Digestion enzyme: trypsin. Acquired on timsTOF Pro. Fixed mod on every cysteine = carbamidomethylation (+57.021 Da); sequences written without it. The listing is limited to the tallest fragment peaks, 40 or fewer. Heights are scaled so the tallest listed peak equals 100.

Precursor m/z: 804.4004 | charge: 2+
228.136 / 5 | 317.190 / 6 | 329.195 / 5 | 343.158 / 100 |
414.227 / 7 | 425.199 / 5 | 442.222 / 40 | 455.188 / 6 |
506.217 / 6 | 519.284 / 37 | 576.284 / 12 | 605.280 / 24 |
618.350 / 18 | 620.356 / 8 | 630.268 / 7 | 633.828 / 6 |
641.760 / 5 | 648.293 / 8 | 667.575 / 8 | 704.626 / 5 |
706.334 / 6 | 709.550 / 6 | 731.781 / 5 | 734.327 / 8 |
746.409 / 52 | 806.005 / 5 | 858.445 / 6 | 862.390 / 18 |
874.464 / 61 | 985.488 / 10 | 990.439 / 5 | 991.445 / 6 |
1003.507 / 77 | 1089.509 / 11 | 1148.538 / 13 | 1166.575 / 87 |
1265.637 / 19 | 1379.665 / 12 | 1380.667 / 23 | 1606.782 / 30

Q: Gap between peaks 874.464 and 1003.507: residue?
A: Spacing 129.043 -> glutamate (E), residue mass 129.043.

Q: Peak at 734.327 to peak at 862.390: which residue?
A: Taking the difference yields 128.063, in agreement with glutamine (Q), residue mass 128.059.

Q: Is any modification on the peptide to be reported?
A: No, none to report.

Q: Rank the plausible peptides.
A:
  NLDVYEQQVTTAAR: 99%

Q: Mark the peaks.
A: {"228.136": "b_2", "317.190": "y_3", "343.158": "b_3", "425.199": "b_4-NH3", "442.222": "b_4", "519.284": "y_5", "605.280": "b_5", "618.350": "y_6", "706.334": "a_6", "734.327": "b_6", "746.409": "y_7", "862.390": "b_7", "874.464": "y_8", "985.488": "y_9-H2O", "990.439": "b_8", "991.445": "b_8 isotope", "1003.507": "y_9", "1089.509": "b_9", "1166.575": "y_10", "1265.637": "y_11", "1380.667": "y_12"}

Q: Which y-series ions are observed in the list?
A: y3, y5, y6, y7, y8, y9, y10, y11 and y12.

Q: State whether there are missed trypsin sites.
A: Zero missed sites.